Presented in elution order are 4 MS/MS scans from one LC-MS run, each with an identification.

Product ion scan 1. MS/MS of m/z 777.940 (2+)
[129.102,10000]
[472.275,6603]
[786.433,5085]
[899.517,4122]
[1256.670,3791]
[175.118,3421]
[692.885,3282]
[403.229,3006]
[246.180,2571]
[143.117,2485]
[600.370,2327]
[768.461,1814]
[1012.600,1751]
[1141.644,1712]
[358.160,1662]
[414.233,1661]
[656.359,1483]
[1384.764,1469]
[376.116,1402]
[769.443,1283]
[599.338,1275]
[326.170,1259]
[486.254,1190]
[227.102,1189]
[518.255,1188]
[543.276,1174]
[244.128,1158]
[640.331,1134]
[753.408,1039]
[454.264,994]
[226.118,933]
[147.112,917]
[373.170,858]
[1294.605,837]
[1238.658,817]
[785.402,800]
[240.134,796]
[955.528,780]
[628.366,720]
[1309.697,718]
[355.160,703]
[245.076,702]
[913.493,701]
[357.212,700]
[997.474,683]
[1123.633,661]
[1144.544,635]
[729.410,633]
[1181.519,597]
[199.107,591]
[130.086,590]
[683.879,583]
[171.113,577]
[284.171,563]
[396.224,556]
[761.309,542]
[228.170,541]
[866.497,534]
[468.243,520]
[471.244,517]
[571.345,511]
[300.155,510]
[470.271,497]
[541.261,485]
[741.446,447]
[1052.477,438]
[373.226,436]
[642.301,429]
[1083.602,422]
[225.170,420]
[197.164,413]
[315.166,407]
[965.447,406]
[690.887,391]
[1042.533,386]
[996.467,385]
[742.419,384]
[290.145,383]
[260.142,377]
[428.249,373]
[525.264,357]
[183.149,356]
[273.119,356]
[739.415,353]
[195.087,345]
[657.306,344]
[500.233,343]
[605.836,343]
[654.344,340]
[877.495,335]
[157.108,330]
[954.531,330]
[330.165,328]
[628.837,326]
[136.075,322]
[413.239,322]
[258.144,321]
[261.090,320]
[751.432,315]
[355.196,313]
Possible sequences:
- AVKDELLGEKPEVK, 99%
Mods: none | Monoisotopic mass: 1553.8665 Da | Protein match: Nuclear factor 1 C-type (NFIC, P08651) | Position in protein: 56-69
Ions assigned: 129.102 y1-H2O; 130.086 y1-NH3; 143.117 a2; 147.112 y1; 171.113 b2; 199.107 int PE-CO; 227.102 int PE; 228.170 y2-H2O; 240.134 int EK-H2O; 244.128 int KD; 245.076 int DE; 246.180 y2; 258.144 int EK; 300.155 int LGE; 315.166 int GEK; 326.170 int PEV; 355.160 int KDE-H2O; 355.196 int EKP; 357.212 y3-H2O; 358.160 int DEL; 373.170 int KDE; 396.224 b4-H2O; 413.239 int ELLG; 414.233 b4; 428.249 int LGEK; 454.264 y4-H2O; 471.244 int DELL; 472.275 y4; 486.254 int KDEL; 525.264 b5-H2O; 543.276 b5; 600.370 y5; 628.366 a6; 628.837 y11^2; 656.359 b6; 683.879 y12-H2O^2; 692.885 y12^2; 729.410 y6; 741.446 a7; 742.419 y13^2; 751.432 b7-H2O; 769.443 b7; 786.433 y7; 899.517 y8; 1012.600 y9; 1083.602 b10; 1123.633 y10-H2O; 1141.644 y10; 1238.658 y11-H2O; 1256.670 y11; 1309.697 b12; 1384.764 y12

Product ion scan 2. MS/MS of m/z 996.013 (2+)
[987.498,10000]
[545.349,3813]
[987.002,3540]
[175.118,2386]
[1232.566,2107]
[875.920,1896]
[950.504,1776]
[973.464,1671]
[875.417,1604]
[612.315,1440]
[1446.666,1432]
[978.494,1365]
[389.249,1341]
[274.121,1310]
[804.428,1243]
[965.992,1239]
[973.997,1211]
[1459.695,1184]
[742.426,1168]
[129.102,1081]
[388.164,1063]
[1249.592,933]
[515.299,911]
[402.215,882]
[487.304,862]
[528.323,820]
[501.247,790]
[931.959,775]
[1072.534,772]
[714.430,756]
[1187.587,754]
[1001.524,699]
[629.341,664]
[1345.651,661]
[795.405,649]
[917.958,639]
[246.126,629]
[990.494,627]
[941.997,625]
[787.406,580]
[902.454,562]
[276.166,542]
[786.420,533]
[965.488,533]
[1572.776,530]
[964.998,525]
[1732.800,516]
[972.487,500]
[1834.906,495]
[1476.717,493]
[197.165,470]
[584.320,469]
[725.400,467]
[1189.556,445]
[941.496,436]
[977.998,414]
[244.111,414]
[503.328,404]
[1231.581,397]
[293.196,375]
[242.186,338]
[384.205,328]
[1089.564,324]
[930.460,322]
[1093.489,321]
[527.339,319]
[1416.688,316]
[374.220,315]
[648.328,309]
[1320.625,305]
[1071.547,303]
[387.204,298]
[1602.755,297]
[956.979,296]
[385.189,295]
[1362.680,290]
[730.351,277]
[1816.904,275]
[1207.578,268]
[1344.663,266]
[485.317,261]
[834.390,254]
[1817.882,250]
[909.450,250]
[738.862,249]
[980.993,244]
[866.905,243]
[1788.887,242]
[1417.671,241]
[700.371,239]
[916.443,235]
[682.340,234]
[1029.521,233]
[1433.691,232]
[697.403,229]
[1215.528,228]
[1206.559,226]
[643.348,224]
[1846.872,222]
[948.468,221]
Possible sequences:
- KLC[Carbamidomethyl]LNIC[Carbamidomethyl]VGESGDRLTR, 99%
Mods: carbamidomethylation on C3 and carbamidomethylation on C7 | Monoisotopic mass: 1990.0088 Da | Protein match: Large ribosomal subunit protein uL5 (RPL11, P62913) | Position in protein: 19-35
Ions assigned: 175.118 y1; 242.186 b2; 246.126 int LC[Carbamidomethyl]-CO; 274.121 int LC[Carbamidomethyl]; 276.166 y2; 374.220 a3; 384.205 b3-H2O; 385.189 b3-NH3; 387.204 int LC[Carbamidomethyl]L; 388.164 int C[Carbamidomethyl]LN; 389.249 y3; 402.215 b3; 487.304 a4; 501.247 int LC[Carbamidomethyl]LN; 515.299 b4; 527.339 y4-H2O; 528.323 y4-NH3; 545.349 y4; 612.315 b5-NH3; 629.341 b5; 643.348 y5-NH3; 700.371 y6-NH3; 714.430 a6; 725.400 b6-NH3; 730.351 y13-NH3^2; 738.862 y13^2; 742.426 b6; 786.420 y7-H2O; 787.406 y7-NH3; 795.405 y14^2; 804.428 y7; 866.905 y15-NH3^2; 875.417 y15^2; 875.920 y15^2 iso1; 902.454 b7; 916.443 y8-NH3; 931.959 y16^2; 972.487 y9-H2O; 973.464 y9-NH3; 987.002 precursor-H2O^2; 987.498 precursor-NH3^2; 990.494 y9; 1001.524 b8; 1071.547 y10-H2O; 1072.534 y10-NH3; 1089.564 y10; 1187.587 b10; 1231.581 y11-H2O; 1232.566 y11-NH3; 1249.592 y11; 1344.663 y12-H2O; 1345.651 y12-NH3; 1362.680 y12; 1446.666 b13; 1459.695 y13-NH3; 1476.717 y13; 1572.776 y14-NH3; 1602.755 b14; 1732.800 y15-NH3; 1816.904 b16

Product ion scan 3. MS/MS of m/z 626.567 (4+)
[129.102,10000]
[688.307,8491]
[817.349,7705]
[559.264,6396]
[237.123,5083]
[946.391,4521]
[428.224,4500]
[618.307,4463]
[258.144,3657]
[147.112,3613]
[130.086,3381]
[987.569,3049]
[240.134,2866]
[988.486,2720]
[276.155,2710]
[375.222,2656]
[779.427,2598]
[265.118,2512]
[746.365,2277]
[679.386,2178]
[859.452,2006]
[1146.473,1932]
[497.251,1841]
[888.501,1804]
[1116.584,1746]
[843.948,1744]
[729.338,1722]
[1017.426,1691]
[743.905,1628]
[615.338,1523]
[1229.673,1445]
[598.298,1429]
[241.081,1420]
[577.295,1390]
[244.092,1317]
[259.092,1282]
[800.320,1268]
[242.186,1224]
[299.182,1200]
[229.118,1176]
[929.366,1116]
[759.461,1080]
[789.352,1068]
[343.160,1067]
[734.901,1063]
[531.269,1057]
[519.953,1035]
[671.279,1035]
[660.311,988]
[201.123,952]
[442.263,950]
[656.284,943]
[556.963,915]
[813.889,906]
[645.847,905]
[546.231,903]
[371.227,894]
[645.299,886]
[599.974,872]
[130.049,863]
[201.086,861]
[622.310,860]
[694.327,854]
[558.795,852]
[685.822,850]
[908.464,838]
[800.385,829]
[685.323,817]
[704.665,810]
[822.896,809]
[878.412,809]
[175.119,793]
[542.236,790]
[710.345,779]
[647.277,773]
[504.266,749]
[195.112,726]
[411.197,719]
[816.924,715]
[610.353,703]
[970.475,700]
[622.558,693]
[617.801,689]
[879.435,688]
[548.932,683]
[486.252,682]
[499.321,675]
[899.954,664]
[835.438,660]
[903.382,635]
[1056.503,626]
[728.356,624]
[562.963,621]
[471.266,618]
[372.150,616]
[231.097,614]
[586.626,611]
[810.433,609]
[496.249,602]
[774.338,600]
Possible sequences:
- [Carbamyl]-VREMEEEAEKLKELQNEVEK, 99%
Mods: carbamylation on the N-terminus | Monoisotopic mass: 2502.2272 Da | Protein match: Polyadenylate-binding protein 2 (PABPN1, Q86U42) | Position in protein: 126-145
Ions assigned: 129.102 y1-H2O; 130.086 y1-NH3; 147.112 y1; 201.086 int EA; 201.123 int EV-CO; 229.118 int EV; 231.097 int EE-CO; 241.081 int EE-H2O; 242.186 int KL; 244.092 int NE; 258.144 y2-H2O; 259.092 int EE; 276.155 y2; 299.182 b2; 343.160 int NEV; 371.227 int EKL; 372.150 int QNE; 375.222 y3; 411.197 b3-NH3; 428.224 b3; 442.263 int AEKL; 486.252 y4-H2O; 499.321 int EKLK; 504.266 y4; 519.953 y13^3; 531.269 a4; 542.236 b4-NH3; 546.231 int REME; 548.932 b13^3; 558.795 y9^2; 559.264 b4; 562.963 y14^3; 586.626 b14^3; 615.338 y10^2; 618.307 y5; 622.310 precursor-NH3^4; 622.558 precursor-NH3^4 iso1; 660.311 a5; 671.279 b5-NH3; 679.386 y11^2; 685.323 b11-H2O^2; 685.822 b11-H2O^2 iso1; 688.307 b5; 694.327 b11^2; 710.345 b17^3; 728.356 y6-H2O; 729.338 y6-NH3; 734.901 y12-H2O^2; 743.905 y12^2; 746.365 y6; 779.427 y13^2; 789.352 a6; 800.320 b6-NH3; 813.889 b13-H2O^2; 817.349 b6; 822.896 b13^2; 835.438 y14-NH3^2; 843.948 y14^2; 859.452 y7; 879.435 b14^2; 899.954 y15-NH3^2; 908.464 y15^2; 929.366 b7-NH3; 946.391 b7; 970.475 y8-H2O; 988.486 y8; 1017.426 b8; 1056.503 b17-NH3^2; 1116.584 y9; 1146.473 b9; 1229.673 y10

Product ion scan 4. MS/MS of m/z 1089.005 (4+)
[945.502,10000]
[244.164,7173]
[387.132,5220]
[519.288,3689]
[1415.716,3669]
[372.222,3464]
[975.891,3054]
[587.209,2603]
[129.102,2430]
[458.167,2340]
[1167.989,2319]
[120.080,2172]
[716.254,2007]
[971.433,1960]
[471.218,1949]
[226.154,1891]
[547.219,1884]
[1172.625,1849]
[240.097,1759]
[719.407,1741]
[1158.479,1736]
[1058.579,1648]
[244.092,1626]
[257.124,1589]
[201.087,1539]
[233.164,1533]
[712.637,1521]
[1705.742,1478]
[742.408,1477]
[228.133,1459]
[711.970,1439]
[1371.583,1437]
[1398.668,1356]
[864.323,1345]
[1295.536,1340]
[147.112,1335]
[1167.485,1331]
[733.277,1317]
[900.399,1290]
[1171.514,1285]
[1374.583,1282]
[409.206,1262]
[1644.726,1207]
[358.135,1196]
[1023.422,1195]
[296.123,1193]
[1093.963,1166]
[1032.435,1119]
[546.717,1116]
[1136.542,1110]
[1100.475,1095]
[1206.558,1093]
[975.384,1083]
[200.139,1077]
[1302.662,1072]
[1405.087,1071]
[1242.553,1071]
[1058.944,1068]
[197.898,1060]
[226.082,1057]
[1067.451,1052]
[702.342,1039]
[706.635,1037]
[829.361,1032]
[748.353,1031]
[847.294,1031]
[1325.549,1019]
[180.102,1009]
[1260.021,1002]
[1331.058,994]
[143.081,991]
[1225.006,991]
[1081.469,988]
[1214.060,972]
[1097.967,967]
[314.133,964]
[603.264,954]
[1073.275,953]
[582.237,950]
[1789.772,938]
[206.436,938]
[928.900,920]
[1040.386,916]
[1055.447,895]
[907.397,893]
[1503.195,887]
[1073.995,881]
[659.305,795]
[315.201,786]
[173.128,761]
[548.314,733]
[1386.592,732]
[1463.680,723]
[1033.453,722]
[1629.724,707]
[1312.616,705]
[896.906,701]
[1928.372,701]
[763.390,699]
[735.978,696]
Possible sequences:
- QQM[Oxidation]AEEMVEAAGEDERELAAEMAAAFLNENLPESIFGAPK, 90%
Mods: oxidation on M3 | Monoisotopic mass: 4351.9923 Da | Protein match: Splicing factor 3B subunit 3 (SF3B3, Q15393) | Position in protein: 817-856
Ions assigned: 120.080 imm(F); 129.102 y1-H2O; 143.081 int AA; 147.112 y1; 200.139 int LN-CO; 201.087 int AE; 226.082 int NE-H2O; 226.154 y2-H2O; 228.133 int LN; 240.097 b2-NH3; 244.092 int NE; 244.164 y2; 257.124 b2; 296.123 int PES-H2O; 314.133 int PES; 315.201 y3; 358.135 int NEN; 372.222 y4; 387.132 b3-NH3; 458.167 b4-NH3; 471.218 int LNEN; 519.288 y5; 587.209 b5-NH3; 716.254 b6-NH3; 719.407 y7; 733.277 b6; 847.294 b7-NH3; 864.323 b7; 945.502 y9; 975.384 b17^2; 1023.422 b18-NH3^2; 1058.579 y10; 1058.944 b19-NH3^2; 1067.451 b19^2; 1093.963 b20-H2O^2; 1158.479 b21-H2O^2; 1167.485 b21^2; 1167.989 b21^2 iso1; 1172.625 y11; 1260.021 b23-NH3^2; 1295.536 b24-NH3^2; 1331.058 b25-NH3^2; 1398.668 y13-NH3; 1415.716 y13

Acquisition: Sample from Homo sapiens. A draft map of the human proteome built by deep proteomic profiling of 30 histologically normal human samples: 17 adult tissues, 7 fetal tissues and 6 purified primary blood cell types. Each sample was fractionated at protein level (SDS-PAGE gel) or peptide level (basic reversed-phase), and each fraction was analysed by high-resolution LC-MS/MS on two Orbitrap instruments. Sample details: clinical group: histologically normal; time: fetal; material: testis; extract: basic reversed-phase peptide fractionation; method: basic reversed-phase fractionation, LTQ Orbitrap Elite; fraction: 28. Digestion of the proteins employed trypsin. Note that fragmentation was by HCD.